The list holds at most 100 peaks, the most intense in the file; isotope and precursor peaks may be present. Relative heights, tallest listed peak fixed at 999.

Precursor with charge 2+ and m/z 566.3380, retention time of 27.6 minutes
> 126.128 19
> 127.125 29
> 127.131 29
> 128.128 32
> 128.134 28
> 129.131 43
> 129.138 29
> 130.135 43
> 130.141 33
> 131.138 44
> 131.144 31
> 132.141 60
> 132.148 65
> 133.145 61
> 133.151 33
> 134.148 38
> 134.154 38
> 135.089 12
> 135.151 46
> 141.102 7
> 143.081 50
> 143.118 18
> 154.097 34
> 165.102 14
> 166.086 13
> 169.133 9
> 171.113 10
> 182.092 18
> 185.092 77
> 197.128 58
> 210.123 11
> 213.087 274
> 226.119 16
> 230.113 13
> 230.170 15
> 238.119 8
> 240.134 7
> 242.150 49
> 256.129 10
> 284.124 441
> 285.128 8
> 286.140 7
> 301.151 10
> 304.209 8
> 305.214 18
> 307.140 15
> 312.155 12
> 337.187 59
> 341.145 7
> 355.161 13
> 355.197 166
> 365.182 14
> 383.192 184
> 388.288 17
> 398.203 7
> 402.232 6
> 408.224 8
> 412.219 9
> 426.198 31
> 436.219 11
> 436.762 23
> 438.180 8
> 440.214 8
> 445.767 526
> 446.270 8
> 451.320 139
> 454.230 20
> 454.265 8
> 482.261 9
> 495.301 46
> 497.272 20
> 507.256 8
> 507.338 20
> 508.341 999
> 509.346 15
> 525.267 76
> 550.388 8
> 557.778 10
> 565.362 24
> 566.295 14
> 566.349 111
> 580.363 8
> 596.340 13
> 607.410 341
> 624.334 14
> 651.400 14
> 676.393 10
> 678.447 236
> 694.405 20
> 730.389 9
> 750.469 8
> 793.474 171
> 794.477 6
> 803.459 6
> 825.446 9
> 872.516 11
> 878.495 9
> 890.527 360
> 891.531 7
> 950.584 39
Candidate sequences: {"AAVPDAVGK(tmtpro)": "confident"}
Elemental formula: C44[13C]7H87N11[15N]2O15 | Error: -0.5 ppm | Matched intensity: 85% | Backbone bonds with an ion: 7 of 8 | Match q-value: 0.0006 | Residues the ladder does not order: none
Fragment annotation: 508.34 [y(2)], 445.77 [y(6)^2+], 284.12 [int(PDA)], 890.53 [y(6)], 607.41 [y(3)], 213.09 [int(PD)], 678.45 [y(4)], 383.19 [int(AVPD)], 793.47 [y(5)], 451.32 [y(1)], 185.09 [int(PD-CO)], 525.27 [b(6)], 132.15 [reporter ion], 133.15 [reporter ion], 132.14 [reporter ion], 197.13 [int(VP)], 143.08 [b(2)], 242.15 [b(3)], 495.30 [y(7)^2+], 135.15 [reporter ion], 131.14 [reporter ion], 129.13 [reporter ion], 130.14 [reporter ion], 134.15 [reporter ion], 134.15 [reporter ion], 133.15 [reporter ion], 130.14 [reporter ion], 128.13 [reporter ion], 131.14 [reporter ion], 127.13 [reporter ion], 127.13 [reporter ion], 129.14 [reporter ion], 128.13 [reporter ion], 436.76 [y(6)-H2O^2+], 454.23 [b(5)], 497.27 [a(6)], 126.13 [reporter ion], 143.12 [int(AV-CO)], 305.21 [cleaved tag], 509.35 [y(2) iso1], 624.33 [b(7)], 596.34 [a(7)], 312.16 [int(VPD)], 436.22 [b(5)-H2O], 872.52 [y(6)-H2O], 171.11 [int(AV)], 169.13 [int(VP-CO)], 507.26 [b(6)-H2O], 440.21 [int(PDAVG)], 285.13 [int(PDA) iso1], 446.27 [y(6)^2+ iso1], 286.14 [int(DAV)], 891.53 [y(6) iso1], 794.48 [y(5) iso1]

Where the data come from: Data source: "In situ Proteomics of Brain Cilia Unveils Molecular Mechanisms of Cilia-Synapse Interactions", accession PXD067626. This sample is of Mus musculus origin. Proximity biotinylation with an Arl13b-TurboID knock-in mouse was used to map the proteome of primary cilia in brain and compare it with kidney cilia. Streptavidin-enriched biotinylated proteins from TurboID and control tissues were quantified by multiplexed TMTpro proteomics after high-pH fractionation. The sample: extract: streptavidin-enriched biotinylated proteins; fraction: fraction 2. Protein digestion was performed with trypsin. Ion dissociation was performed by HCD.